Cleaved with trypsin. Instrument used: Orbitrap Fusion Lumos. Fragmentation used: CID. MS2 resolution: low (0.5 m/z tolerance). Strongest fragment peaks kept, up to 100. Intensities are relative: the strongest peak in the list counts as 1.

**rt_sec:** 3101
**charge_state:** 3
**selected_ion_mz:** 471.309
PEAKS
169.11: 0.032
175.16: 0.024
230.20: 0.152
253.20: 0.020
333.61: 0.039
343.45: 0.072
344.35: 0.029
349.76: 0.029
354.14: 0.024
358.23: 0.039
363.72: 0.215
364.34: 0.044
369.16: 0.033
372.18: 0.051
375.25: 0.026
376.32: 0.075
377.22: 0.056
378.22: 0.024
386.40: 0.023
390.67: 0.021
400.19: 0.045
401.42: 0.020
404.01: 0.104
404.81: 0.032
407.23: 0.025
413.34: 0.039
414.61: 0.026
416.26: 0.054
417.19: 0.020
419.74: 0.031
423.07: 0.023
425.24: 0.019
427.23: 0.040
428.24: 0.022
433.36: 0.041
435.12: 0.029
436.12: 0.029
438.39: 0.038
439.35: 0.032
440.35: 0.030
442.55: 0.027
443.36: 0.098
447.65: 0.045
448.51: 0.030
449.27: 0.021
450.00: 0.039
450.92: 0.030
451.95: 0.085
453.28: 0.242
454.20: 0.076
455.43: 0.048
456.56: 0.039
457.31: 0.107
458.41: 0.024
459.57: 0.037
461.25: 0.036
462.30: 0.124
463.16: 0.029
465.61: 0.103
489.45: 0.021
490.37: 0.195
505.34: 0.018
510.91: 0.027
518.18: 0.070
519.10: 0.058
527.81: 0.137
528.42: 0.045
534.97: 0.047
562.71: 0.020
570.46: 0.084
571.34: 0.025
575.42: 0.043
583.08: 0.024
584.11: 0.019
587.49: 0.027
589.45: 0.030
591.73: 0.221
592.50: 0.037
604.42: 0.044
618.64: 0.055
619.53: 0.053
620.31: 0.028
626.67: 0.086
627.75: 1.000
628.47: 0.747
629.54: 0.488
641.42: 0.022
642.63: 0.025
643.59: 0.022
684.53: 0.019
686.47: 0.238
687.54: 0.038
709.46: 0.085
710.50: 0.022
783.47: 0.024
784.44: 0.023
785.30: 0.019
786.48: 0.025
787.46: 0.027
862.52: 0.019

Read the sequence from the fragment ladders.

The precursor appears at m/z 471.309 with charge 3+; its neutral mass is 1410.905 Da.

y ladder, starting at 19.018 for water plus a proton, read from the C-terminus:
y1 376.32: +357.30 = K(+229.16)
y2 433.36: +57.04 = G
y3 490.37: +57.01 = G
y4 589.45: +99.08 = V
y5 686.47: +97.02 = P
Remainder from the last y ion to MH+: 725.44 = a gap of unknown composition

b ions in order from the N-terminus, measured from a proton (1.007):
b2 457.31: +456.30 = perhaps A + R, or L/I + N, or Q + V, after taking off the terminal +229.16 (order unknown)
b3 570.46: +113.15 = L/I

Joining the ladders at b 570.46 and y 686.47: 155.99 = R

Partial sequence: <gap 456.30>LRPVGGK(tmt). L = Leu or Ile.

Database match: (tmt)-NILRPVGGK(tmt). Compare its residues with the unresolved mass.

(tmt)-NI weighs 456.290, for the gap of 456.30.
The whole peptide comes to 1410.908 Da, against 1410.905 measured.

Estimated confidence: almost certain, 99%
Identified fragments:
| m/z | ion |
|---|---|
| 363.72 | b4^2 |
| 376.32 | y1 |
| 433.36 | y2 |
| 457.31 | b2 |
| 458.41 | b2 iso1 |
| 462.30 | b6^2 |
| 465.61 | p-H2O^3 |
| 490.37 | y3 |
| 570.46 | b3 |
| 571.34 | b3 iso1 |
| 589.45 | y4 |
| 686.47 | y5 |
| 687.54 | y5 iso1 |
| 709.46 | b4-NH3 |
| 710.50 | b4-NH3 iso1 |